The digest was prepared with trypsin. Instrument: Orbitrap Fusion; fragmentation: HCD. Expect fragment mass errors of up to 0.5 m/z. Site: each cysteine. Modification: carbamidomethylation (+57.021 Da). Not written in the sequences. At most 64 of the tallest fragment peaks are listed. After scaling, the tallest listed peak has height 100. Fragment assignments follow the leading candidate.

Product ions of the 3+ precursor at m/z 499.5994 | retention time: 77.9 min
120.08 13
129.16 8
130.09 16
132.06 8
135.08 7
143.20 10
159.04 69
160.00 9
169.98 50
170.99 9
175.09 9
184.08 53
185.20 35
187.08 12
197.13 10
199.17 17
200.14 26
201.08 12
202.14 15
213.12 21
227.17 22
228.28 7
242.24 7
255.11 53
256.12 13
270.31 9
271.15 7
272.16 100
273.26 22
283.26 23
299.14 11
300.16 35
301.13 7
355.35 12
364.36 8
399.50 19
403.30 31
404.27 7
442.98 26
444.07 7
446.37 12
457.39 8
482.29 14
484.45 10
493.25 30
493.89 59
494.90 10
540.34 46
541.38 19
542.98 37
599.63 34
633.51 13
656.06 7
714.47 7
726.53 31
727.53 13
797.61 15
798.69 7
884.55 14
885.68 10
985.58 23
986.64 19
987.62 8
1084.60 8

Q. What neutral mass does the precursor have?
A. In daltons, 1495.776, from (m/z − 1.00728) × 3.

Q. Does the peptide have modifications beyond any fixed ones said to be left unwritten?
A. The answer is no.

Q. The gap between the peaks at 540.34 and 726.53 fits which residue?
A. The interval measures 186.19 and matches tryptophan (W), residue mass 186.08.

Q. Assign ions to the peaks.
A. 175.09 y1 +R | 272.16 y2 +P | 403.30 y3 +M | 202.14 y3^2 | 540.34 y4 +H | 726.53 y5 +W | 797.61 y6 +A | 399.50 y6^2 | 884.55 y7 +S | 442.98 y7^2 | 985.58 y8 +T | 493.25 y8^2 | 1084.60 y9 +V | 542.98 y9^2 | 599.63 y10^2 +L | 656.06 y11^2 +L | 300.16 b2 +WL | 484.45 a4 or y8-H2O^2 | 159.04 imm. W | 404.27 y3 iso1 | 541.38 y4 iso1 | 727.53 y5 iso1 | 798.69 y6 iso1

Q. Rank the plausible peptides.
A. WLLVTSAWHMPR (99%)